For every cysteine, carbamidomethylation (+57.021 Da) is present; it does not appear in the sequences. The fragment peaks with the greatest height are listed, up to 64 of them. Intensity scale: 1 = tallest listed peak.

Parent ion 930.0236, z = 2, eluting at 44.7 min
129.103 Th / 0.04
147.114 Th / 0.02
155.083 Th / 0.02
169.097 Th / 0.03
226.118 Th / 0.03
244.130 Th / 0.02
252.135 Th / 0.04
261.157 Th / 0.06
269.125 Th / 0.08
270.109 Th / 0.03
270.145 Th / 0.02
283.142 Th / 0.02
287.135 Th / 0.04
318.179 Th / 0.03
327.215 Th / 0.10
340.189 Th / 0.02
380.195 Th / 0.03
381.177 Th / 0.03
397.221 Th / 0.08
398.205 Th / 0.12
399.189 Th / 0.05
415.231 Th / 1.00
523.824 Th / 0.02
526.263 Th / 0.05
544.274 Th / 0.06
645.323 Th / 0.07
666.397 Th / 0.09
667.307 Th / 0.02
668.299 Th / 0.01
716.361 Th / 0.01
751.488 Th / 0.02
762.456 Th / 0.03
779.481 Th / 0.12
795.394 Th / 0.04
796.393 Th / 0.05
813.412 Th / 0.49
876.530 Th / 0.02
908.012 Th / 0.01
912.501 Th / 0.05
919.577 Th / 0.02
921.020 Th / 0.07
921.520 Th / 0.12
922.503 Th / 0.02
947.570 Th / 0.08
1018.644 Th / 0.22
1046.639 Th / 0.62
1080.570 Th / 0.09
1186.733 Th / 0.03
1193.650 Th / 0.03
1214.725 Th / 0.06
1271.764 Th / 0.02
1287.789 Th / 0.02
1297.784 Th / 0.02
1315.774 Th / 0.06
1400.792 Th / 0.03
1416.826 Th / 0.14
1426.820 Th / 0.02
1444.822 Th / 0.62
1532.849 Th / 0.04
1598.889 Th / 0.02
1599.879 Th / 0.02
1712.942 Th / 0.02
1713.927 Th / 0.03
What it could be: {"GLRPLELPAVPATEPGNK": 0.99}
Mods: none; Formula: C83H139N23O25; Calculated monoisotopic mass: 1858.0312 Da; Precursor error: +0.8 ppm; Backbone bonds with an ion: 13 of 17; From protein: Spindlin interactor and repressor of chromatin-binding protein (SPINDOC, Q9BUA3); Location: 195-212; Taxon: Homo sapiens; Residues whose order the peaks leave open: G1-R3, P4-E6
Peaks accounted for: 129.103 -> y1-18; 147.114 -> y1; 155.083 -> internal-PG; 169.097 -> internal-PA; 244.130 -> y2-17; 252.135 -> internal-PAT-18; 261.157 -> y2; 269.125 -> internal-PGN; 270.145 -> internal-PAT; 318.179 -> y3; 327.215 -> b3; 340.189 -> internal-PLE; 397.221 -> y4-18; 398.205 -> y4-17; 399.189 -> internal-PATE; 415.231 -> y4; 523.824 -> b10^2+; 526.263 -> y5-18; 544.274 -> y5; 645.323 -> y6; 666.397 -> b6; 716.361 -> y7; 751.488 -> a7; 762.456 -> b7-17; 779.481 -> b7; 796.393 -> y8-17; 813.412 -> y8; 876.530 -> b8; 919.577 -> a9; 921.020 -> precursor-18^2+; 921.520 -> precursor-17^2+; 947.570 -> b9; 1018.644 -> a10; 1046.639 -> b10; 1080.570 -> y11; 1186.733 -> a12; 1193.650 -> y12; 1214.725 -> b12; 1287.789 -> a13; 1315.774 -> b13; 1416.826 -> a14; 1426.820 -> b14-18; 1444.822 -> b14; 1532.849 -> y15; 1598.889 -> b16; 1599.879 -> b16 iso1; 1712.942 -> b17

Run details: Organism: Homo sapiens. The enzyme used for digestion was trypsin. Tandem mass spectra were obtained by HCD.